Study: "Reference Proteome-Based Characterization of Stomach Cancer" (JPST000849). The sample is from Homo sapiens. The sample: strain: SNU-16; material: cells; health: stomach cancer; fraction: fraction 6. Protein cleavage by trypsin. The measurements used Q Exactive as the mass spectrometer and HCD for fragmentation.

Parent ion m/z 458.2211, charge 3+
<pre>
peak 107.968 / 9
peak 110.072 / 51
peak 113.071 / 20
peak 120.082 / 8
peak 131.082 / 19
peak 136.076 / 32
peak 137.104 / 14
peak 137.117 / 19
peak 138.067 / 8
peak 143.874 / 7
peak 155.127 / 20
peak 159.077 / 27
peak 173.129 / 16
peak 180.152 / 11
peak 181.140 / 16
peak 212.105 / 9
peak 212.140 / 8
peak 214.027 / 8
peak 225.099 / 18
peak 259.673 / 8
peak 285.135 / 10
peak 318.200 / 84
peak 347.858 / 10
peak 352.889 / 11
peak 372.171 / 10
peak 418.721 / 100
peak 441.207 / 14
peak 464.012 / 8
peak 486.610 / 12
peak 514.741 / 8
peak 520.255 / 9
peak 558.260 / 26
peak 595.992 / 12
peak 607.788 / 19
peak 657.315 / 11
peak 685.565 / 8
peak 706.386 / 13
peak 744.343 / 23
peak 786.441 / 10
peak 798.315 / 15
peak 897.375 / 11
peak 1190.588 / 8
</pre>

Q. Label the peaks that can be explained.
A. immonium H at 110.072, immonium F at 120.082, a2 at 131.082, b2 at 159.077, y1 at 181.140, internal HS at 225.099, internal FH at 285.135, y2 at 318.200, y7^2+ at 441.207, y8^2+ at 514.741, y4 at 520.255, y9^2+ at 558.260, y10^2+ at 607.788, y5 at 657.315, y6 at 744.343

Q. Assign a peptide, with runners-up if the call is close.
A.
  GTVSFHSHSDHR(+6.02) (prob. 0.99)

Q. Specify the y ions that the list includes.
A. y1, y2, y4, y5, y6, y7, y8, y9 and y10.

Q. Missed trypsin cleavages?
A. No, none.

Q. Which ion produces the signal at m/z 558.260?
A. The ion y9^2+ gives the peak at m/z 558.260; it corresponds to the last 9 residues (SFHSHSDHR), charge 2+.